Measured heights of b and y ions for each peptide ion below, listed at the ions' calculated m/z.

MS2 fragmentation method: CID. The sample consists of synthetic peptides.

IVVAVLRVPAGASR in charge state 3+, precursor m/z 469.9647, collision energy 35
167.0977 : 1 [y(3)++]
175.1190 : 1 [y(1)]
213.1598 : 19 [b(2)]
231.1270 : 1 [y(5)++]
262.1510 : 1 [y(2)]
279.6534 : 23 [y(6)++]
312.2282 : 5 [b(3)]
329.1876 : 2 [y(7)++]
333.1881 : 1 [y(3)]
376.2631 : 16 [b(7)++]
383.2653 : 7 [b(4)]
390.2096 : 3 [y(4)]
407.2381 : 8 [y(8)++]
425.7973 : 22 [b(8)++]
461.2467 : 7 [y(5)]
463.7802 : 21 [y(9)++]
474.3237 : 1 [b(9)++]
482.3337 : 5 [b(5)]
509.8422 : 2 [b(10)++]
513.3143 : 21 [y(10)++]
538.3530 : 1 [b(11)++]
548.8329 : 36 [y(11)++]
558.2994 : 21 [y(6)]
573.8715 : 1 [b(12)++]
595.4178 : 3 [b(6)]
598.3671 : 100 [y(12)++]
617.3875 : 1 [b(13)++]
647.9013 : 3 [y(13)++]
657.3679 : 3 [y(7)]
751.5189 : 4 [b(7)]
813.4689 : 1 [y(8)]
850.5873 : 9 [b(8)]
947.6401 : 1 [b(9)]

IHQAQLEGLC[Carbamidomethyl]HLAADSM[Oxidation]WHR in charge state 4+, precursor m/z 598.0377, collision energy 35
175.1190 : 1 [y(1)]
190.1080 : 2 [b(3)++]
251.1503 : 58 [b(2)]
283.1220 : 2 [y(6)+++]
289.6559 : 6 [b(5)++]
312.1779 : 14 [y(2)]
323.1499 : 6 [y(4)++]
330.4801 : 1 [y(8)+++]
346.1979 : 5 [b(6)++]
366.6660 : 43 [y(5)++]
368.1748 : 4 [y(9)+++]
379.2088 : 25 [b(3)]
410.7192 : 6 [b(7)++]
413.8611 : 6 [y(10)+++]
424.1794 : 10 [y(6)++]
439.2299 : 6 [b(8)++]
450.2459 : 13 [b(4)]
459.6980 : 7 [y(7)++]
467.2047 : 19 [y(11)+++]
467.5750 : 19 [b(12)+++]
495.2165 : 9 [y(8)++]
498.2572 : 41 [y(3)]
504.8994 : 17 [y(12)+++]
514.9330 : 4 [b(14)+++]
523.9065 : 59 [y(13)+++]
551.7585 : 20 [y(9)++]
553.2753 : 15 [b(15)+++]
566.9207 : 10 [y(14)+++]
582.2860 : 56 [b(16)+++]
604.6154 : 2 [y(15)+++]
620.2880 : 18 [y(10)++]
644.3168 : 11 [b(11)++]
645.2926 : 4 [y(4)]
670.9806 : 21 [y(17)+++]
691.3886 : 14 [b(6)]
693.3243 : 10 [b(18)+++]
700.3033 : 36 [y(11)++]
713.6668 : 70 [y(18)+++]
732.3246 : 11 [y(5)]
736.3774 : 12 [b(13)++]
756.8454 : 7 [y(12)++]
759.3531 : 14 [y(19)+++]
771.8959 : 10 [b(14)++]
785.3561 : 100 [y(13)++]
820.4312 : 23 [b(7)]
829.4094 : 66 [b(15)++]
847.3516 : 19 [y(6)]
849.8774 : 49 [y(14)++]
872.9254 : 8 [b(16)++]
877.4526 : 9 [b(8)]
906.4194 : 45 [y(15)++]
918.3887 : 11 [y(7)]
946.4431 : 5 [b(17)++]
970.4487 : 2 [y(16)++]
989.4258 : 9 [y(8)]
990.5367 : 9 [b(9)]
1005.9673 : 2 [y(17)++]
1069.9966 : 1 [y(18)++]
1102.5099 : 2 [y(9)]
1150.5674 : 2 [b(10)]
1239.5687 : 1 [y(10)]

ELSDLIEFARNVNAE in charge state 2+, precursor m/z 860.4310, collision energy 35
243.1339 : 1 [b(2)]
330.1660 : 1 [b(3)]
333.1405 : 11 [y(3)]
387.1987 : 1 [y(7)++]
432.2089 : 1 [y(4)]
445.1929 : 2 [b(4)]
525.2542 : 1 [y(9)++]
546.2518 : 4 [y(5)]
558.2770 : 9 [b(5)]
587.8088 : 2 [b(10)++]
638.3383 : 3 [y(11)++]
644.8303 : 10 [b(11)++]
671.3610 : 16 [b(6)]
694.3644 : 11 [b(12)++]
702.3529 : 32 [y(6)]
739.3677 : 2 [y(13)++]
751.3859 : 28 [b(13)++]
773.3900 : 25 [y(7)]
786.9045 : 100 [b(14)++]
795.9097 : 4 [y(14)++]
800.4036 : 10 [b(7)]
920.4584 : 22 [y(8)]
947.4720 : 9 [b(8)]
1018.5092 : 17 [b(9)]
1049.5011 : 34 [y(9)]
1162.5851 : 12 [y(10)]
1174.6102 : 21 [b(10)]
1275.6692 : 3 [y(11)]
1288.6532 : 8 [b(11)]
1387.7216 : 47 [b(12)]
1390.6962 : 2 [y(12)]
1477.7281 : 1 [y(13)]
1501.7645 : 5 [b(13)]
1572.8016 : 1 [b(14)]
1590.8123 : 1 [y(14)]

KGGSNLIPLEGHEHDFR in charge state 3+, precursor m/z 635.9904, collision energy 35
186.1237 : 1 [b(2)]
219.1108 : 1 [y(3)++]
243.1452 : 4 [b(3)]
279.1557 : 1 [b(6)++]
322.1874 : 35 [y(2)]
330.1772 : 1 [b(4)]
352.1616 : 1 [y(5)++]
384.2242 : 4 [b(8)++]
420.6910 : 7 [y(6)++]
437.2143 : 7 [y(3)]
440.7662 : 5 [b(9)++]
444.2201 : 4 [b(5)]
449.2017 : 26 [y(7)++]
505.2875 : 11 [b(10)++]
513.7230 : 10 [y(8)++]
557.3042 : 25 [b(6)]
570.2651 : 21 [y(9)++]
574.2732 : 31 [y(4)]
602.3276 : 16 [b(12)++]
618.7914 : 100 [y(10)++]
670.3882 : 34 [b(7)]
675.3335 : 16 [y(11)++]
703.3158 : 18 [y(5)]
731.8755 : 5 [y(12)++]
735.3784 : 3 [b(14)++]
767.4410 : 1 [b(8)]
792.8919 : 72 [b(15)++]
832.4130 : 10 [y(14)++]
840.3748 : 11 [y(6)]
860.9237 : 5 [y(15)++]
880.5251 : 16 [b(9)]
889.4344 : 53 [y(16)++]
897.3962 : 13 [y(7)]
1009.5677 : 16 [b(10)]
1026.4388 : 9 [y(8)]
1066.5891 : 5 [b(11)]
1139.5228 : 2 [y(9)]
1203.6481 : 1 [b(12)]
1236.5756 : 19 [y(10)]
1332.6907 : 1 [b(13)]
1349.6597 : 1 [y(11)]